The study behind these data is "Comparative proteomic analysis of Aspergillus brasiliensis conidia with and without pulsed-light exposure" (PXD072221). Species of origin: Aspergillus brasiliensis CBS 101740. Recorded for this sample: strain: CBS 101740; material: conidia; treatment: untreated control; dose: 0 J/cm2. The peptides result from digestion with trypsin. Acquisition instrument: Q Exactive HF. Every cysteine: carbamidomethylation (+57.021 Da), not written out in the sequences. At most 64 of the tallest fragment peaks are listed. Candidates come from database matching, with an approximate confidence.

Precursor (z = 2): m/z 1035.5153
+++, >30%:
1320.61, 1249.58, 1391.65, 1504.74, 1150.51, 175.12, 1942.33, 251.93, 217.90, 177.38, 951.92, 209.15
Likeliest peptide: TFFVALAAVEDNFLNQDR
Reliability: very likely
PTMs: none
Calculated mass: 2069.0218 Da
Intensity explained: 64%
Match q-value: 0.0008
From protein: PCI domain-containing protein (ASPBRDRAFT_190948, A0A1L9V1I8)
Position in protein: 362-379
Protein's organism: Aspergillus brasiliensis
Order not shown by the fragments: T1-A5, E10-D17
Ion assignments: y1 = 175.12, y9 = 1150.51, y10 = 1249.58, y11 = 1320.61, y12 = 1391.65, y13 = 1504.74